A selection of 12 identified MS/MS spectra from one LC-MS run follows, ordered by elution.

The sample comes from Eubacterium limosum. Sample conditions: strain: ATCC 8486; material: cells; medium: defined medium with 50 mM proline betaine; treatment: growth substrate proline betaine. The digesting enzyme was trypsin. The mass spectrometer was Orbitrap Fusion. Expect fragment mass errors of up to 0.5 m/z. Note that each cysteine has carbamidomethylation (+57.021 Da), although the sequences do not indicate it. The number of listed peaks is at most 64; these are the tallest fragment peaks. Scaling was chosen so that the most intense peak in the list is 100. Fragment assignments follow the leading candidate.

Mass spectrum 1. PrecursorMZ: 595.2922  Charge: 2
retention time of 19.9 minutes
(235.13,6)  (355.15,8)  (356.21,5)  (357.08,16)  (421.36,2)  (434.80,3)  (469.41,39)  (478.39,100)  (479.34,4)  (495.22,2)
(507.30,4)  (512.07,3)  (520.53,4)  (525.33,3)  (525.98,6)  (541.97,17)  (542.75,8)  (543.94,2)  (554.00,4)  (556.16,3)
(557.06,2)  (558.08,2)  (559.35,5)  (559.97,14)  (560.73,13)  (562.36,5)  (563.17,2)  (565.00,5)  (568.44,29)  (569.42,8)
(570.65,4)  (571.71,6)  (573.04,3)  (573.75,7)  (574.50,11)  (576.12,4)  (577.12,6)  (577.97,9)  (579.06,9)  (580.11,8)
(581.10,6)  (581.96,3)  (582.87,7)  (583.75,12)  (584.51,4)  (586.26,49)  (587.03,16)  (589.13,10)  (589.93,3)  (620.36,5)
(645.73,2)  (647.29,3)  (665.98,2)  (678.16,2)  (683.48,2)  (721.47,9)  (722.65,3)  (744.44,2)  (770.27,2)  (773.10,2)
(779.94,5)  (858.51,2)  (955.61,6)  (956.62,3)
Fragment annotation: y5 (507.30); y6 (620.36); y7 (721.47); y8 (858.51); y9 (955.61); y9^2 (478.39); y10^2 (559.97); b2 (235.13); b4 (469.41); b6 (683.48); precursor-H2O^2 (586.26); y7 13C (722.65); y9 13C (956.62)
Peptide call: AYPHTLSGGMR 0.99

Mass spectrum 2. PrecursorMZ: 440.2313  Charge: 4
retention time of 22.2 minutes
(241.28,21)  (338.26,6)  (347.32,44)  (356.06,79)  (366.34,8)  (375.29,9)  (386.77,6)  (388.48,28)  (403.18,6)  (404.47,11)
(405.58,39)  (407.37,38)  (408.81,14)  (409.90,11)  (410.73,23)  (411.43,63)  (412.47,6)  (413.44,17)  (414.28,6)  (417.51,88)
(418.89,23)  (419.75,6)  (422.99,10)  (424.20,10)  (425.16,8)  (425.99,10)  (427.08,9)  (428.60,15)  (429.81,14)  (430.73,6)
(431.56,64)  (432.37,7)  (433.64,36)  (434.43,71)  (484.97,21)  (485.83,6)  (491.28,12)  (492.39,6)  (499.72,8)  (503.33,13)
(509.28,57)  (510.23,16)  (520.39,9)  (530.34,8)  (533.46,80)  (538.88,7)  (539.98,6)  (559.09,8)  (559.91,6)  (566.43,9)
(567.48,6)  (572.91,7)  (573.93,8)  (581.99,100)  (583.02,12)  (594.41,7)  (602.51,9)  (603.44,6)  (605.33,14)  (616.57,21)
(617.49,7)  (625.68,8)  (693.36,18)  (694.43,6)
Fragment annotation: y3 (375.29); y9^2 (484.97); y10^2 (533.46); y10^3 (356.06); y12^3 (417.51); b6 (509.28); b8 (693.36); b8^2 (347.32); b10^2 (424.20); b6-H2O (491.28); y4 or b12^2 (503.33); b6 13C (510.23); b8 13C (694.43)
Peptide call: GGHSAVPSPGSAIHQLSR 0.99

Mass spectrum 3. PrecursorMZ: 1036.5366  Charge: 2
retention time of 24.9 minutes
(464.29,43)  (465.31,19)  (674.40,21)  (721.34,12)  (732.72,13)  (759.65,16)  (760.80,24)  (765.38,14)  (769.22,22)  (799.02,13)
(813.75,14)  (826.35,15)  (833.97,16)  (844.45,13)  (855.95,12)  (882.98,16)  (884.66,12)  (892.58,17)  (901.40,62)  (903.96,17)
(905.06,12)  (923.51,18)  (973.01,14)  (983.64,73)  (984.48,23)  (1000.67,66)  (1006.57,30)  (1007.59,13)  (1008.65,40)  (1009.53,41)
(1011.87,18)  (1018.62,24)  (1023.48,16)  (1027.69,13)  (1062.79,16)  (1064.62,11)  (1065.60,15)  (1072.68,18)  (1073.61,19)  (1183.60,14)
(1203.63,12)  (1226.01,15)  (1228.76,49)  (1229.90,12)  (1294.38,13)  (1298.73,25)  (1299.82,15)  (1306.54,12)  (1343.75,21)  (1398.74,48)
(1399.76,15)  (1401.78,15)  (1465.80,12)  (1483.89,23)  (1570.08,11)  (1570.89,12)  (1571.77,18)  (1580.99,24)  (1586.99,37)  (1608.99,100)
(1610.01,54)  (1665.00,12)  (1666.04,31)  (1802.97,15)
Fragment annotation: y4 (464.29); y6 (674.40); y10 (1072.68); y11 (1228.76); y12 (1343.75); y15 (1586.99); y17^2 (901.40); b9 (844.45); b10 (1000.67); b14 (1398.74); b16 (1608.99); precursor-H2O^2 (1027.69); y4 13C (465.31); y11 13C (1229.90); b14 13C (1399.76); b16 13C (1610.01)
Peptide call: VGDTITAADRPATEPLPGYK 0.90

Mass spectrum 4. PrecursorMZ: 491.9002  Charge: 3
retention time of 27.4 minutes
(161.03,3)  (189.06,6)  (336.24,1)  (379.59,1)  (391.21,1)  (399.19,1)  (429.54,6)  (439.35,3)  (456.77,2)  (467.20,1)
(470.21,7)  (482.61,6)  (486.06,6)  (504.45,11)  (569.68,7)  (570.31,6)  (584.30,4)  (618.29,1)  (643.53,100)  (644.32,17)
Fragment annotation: y9^2 (504.45); y10^2 (569.68); y11^2 (643.53); y11^3 (429.54); b2 (189.06); b3 (336.24); b4 (467.20); a2 (161.03); precursor-H2O^3 (486.06)
Peptide call: GMFMPEIAPDTHK 0.90

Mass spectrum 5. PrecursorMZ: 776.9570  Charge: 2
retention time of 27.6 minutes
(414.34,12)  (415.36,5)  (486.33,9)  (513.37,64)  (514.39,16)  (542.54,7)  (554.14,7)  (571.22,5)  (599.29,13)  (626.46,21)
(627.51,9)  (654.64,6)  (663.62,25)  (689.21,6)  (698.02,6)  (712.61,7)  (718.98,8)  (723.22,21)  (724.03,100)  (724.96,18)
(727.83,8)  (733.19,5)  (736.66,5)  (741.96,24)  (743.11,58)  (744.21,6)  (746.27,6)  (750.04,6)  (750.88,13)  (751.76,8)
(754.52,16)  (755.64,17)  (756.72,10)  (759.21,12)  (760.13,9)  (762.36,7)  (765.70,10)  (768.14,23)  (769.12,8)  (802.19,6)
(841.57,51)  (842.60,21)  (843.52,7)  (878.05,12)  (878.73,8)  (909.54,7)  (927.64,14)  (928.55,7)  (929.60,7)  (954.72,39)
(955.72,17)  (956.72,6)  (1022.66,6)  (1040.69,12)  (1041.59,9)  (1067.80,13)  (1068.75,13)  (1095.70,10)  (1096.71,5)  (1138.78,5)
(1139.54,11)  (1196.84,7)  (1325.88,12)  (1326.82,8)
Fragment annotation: y4 (513.37); y5 (626.46); y6 (754.52); y7 (841.57); y8 (954.72); y9 (1067.80); y10 (1196.84); y11 (1325.88); y11^2 (663.62); b4 (486.33); b5 (599.29); b8 (927.64); b9 (1040.69); b8-H2O (909.54); b9-H2O (1022.66); precursor-H2O^2 (768.14); y4 13C (514.39); y5 13C (627.51); y7 13C (842.60); b8 13C (928.55); y8 13C (955.72); b9 13C (1041.59); y11 13C (1326.82)
Peptide call: VQEEILSQIPLKR 0.99

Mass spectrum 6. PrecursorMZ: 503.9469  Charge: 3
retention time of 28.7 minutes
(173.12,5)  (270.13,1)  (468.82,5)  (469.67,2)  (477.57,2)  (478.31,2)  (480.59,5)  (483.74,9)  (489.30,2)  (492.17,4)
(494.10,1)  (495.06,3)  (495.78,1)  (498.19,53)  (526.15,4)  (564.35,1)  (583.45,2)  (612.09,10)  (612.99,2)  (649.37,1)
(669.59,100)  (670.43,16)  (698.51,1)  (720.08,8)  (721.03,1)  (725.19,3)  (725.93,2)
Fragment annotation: y9^2 (526.15); y11^2 (612.09); y12^2 (669.59); y13^2 (720.08); y13^3 (480.59); b2 (173.12); precursor-H2O^3 (498.19)
Peptide call: ATDGDIVHLSQIIK 0.90

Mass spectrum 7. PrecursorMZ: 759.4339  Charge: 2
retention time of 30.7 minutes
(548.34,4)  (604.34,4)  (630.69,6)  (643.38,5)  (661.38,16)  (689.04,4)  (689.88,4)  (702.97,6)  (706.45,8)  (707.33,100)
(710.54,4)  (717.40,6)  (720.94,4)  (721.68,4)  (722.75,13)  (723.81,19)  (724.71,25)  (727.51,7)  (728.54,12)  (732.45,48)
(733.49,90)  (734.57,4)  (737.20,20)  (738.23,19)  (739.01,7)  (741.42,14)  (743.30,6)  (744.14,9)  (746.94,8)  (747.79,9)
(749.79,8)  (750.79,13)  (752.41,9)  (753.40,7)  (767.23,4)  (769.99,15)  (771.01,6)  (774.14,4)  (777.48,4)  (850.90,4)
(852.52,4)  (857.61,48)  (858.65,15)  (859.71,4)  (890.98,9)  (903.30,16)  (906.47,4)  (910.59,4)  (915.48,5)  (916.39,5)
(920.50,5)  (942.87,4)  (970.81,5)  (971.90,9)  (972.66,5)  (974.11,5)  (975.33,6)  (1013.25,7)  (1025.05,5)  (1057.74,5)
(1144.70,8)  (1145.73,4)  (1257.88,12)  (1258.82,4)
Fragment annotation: y6 (604.34); y9 (857.61); y11 (1057.74); y12 (1144.70); y13 (1257.88); b5 (548.34); b6 (661.38); b6-H2O (643.38); precursor-H2O^2 (750.79); y9 13C (858.65); y12 13C (1145.73); y13 13C (1258.82)
Peptide call: IM[Oxidation]LSSLPGVAVTSVK 0.90

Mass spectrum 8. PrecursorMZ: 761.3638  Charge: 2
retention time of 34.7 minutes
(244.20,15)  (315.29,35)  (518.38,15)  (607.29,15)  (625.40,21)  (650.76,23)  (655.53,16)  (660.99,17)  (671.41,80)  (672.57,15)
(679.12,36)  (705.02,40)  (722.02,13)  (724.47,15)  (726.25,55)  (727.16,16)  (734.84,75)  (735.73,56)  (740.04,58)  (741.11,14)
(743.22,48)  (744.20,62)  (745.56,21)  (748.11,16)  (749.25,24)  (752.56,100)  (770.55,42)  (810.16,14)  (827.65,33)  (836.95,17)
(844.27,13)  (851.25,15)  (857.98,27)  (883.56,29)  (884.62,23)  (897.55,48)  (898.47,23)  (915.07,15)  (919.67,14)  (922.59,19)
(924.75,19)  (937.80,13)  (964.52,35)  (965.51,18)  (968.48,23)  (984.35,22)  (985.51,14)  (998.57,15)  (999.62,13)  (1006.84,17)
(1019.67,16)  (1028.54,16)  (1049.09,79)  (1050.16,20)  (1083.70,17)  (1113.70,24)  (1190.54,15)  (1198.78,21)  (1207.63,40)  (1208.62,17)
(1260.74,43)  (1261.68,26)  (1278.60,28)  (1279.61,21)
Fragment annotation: y3 (315.29); y6 (671.41); y7 (770.55); y8 (883.56); y9 (998.57); y10 (1113.70); y11 (1260.74); b10 (1207.63); b11 (1278.60); b10-NH3 (1190.54); b2-H2O or y2 (244.20); precursor-H2O^2 (752.56); y6 13C (672.57); b10 13C (1208.62); y11 13C (1261.68); b11 13C (1279.61)
Peptide call: CTFDDLVNEIAPK 0.99

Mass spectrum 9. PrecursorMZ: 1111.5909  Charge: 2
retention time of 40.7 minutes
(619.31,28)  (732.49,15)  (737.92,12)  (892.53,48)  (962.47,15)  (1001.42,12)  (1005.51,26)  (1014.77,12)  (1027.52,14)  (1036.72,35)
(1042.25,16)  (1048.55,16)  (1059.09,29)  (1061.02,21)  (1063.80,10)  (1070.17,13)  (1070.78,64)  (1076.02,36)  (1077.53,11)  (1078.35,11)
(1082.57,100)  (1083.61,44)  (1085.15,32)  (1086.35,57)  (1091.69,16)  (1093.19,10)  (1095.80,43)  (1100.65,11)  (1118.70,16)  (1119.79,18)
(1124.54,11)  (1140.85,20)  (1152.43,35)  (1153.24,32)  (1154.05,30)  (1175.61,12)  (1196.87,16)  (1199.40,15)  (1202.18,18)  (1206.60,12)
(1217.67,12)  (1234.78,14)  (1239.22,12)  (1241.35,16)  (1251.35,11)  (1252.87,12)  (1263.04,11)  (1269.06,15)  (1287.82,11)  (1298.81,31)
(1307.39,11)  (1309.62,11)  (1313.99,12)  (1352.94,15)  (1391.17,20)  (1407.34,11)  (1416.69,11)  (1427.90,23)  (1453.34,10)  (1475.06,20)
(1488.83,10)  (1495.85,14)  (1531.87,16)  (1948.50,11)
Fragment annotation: y6 (619.31); y7 (732.49); y8 (892.53); y9 (1005.51); y10 (1118.70); y13 (1475.06); y13^2 (737.92); y14 (1531.87); b11 (1217.67); y10-H2O (1100.65)
Peptide call: IFSIETGNEILLCISSGLQK 0.90

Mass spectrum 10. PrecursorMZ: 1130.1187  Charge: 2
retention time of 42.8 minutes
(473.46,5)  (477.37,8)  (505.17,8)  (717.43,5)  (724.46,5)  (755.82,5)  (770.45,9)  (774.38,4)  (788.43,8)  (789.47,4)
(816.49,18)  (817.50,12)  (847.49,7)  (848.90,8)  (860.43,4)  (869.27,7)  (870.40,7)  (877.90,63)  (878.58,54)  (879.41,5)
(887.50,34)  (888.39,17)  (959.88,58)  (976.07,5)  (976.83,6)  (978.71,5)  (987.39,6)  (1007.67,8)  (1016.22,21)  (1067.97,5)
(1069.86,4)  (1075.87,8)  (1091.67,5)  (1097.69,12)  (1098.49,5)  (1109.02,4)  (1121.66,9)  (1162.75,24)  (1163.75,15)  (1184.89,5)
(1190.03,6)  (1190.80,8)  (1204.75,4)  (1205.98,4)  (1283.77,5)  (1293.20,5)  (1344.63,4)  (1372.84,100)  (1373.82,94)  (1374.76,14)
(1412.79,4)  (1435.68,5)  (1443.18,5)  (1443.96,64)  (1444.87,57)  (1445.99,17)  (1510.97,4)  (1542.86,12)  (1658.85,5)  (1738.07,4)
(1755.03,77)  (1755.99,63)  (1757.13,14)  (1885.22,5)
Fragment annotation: y4 (473.46); y7 (847.49); y9 (1075.87); y10 (1162.75); y12 (1372.84); y13 (1443.96); y14 (1542.86); y16 (1755.03); y16^2 (877.90); y17^2 (959.88); y18^2 (1016.22); b4 (505.17); b6 (717.43); b7 (816.49); b8 (887.50); b10 (1097.69); b12 (1283.77); b13 (1412.79); y16-NH3 (1738.07); a4 (477.37); a7 (788.43); b7 13C (817.50); b8 13C (888.39); b10 13C (1098.49); y10 13C (1163.75); y12 13C (1373.82); y13 13C (1444.87); y16 13C (1755.99)
Peptide call: VELYPDVAPISVENFLNLVK 0.99

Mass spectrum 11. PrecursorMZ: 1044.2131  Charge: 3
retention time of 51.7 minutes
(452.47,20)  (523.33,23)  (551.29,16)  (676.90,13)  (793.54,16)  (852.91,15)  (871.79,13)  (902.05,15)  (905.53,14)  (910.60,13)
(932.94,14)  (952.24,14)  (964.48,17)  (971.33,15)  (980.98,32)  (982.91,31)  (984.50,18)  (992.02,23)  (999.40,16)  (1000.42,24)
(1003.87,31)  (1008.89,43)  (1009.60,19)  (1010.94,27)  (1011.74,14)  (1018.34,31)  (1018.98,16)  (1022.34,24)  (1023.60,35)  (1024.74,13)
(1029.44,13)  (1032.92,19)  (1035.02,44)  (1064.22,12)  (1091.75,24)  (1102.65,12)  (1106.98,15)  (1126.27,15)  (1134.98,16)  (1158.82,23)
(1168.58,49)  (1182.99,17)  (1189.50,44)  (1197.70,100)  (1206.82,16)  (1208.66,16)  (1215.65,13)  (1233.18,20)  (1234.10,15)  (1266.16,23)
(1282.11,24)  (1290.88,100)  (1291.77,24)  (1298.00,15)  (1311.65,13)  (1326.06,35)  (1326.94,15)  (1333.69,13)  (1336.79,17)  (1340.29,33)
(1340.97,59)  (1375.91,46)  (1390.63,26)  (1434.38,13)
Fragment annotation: y8 (910.60); y9 (1009.60); y18^2 (1003.87); y22^2 (1197.70); y23^2 (1233.18); y24^2 (1290.88); y25^2 (1340.29); y26^2 (1375.91); b5 (452.47); b6 (551.29); b19^2 (932.94); b14-H2O (1333.69); a6 (523.33)
Peptide call: GPILAVDADSNANLNEVLGEEVELTIGHIK 0.90

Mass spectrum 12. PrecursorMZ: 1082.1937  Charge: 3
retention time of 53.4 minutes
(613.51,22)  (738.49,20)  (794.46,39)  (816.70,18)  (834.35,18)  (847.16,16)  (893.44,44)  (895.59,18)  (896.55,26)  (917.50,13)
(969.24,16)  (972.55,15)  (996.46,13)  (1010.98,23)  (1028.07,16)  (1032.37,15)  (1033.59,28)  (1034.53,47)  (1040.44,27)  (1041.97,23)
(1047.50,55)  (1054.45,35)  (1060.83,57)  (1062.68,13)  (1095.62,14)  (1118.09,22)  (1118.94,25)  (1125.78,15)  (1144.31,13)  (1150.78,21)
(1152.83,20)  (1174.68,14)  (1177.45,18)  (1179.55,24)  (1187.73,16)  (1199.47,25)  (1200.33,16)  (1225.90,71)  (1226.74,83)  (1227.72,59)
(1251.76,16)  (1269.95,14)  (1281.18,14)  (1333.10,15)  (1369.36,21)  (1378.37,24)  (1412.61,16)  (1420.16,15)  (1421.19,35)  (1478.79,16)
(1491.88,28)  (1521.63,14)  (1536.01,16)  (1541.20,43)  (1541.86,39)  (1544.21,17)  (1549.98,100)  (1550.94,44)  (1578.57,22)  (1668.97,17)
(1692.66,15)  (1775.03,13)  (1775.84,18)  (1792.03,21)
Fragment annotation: y8 (794.46); y9 (893.44); y12^2 (613.51); y16^2 (834.35); y20^2 (1033.59); y23^2 (1199.47); b11 (1179.55); b14 (1478.79); b16 (1692.66); b16^2 (847.16); b17 (1792.03); b17^2 (896.55); b19^2 (1010.98); b24^2 (1269.95); b27^2 (1421.19); b30^2 (1549.98); y12 or b23^2 (1225.90)
Peptide call: SISAIDNFMSINNAVDVDLFGQVSSESSGIK 0.90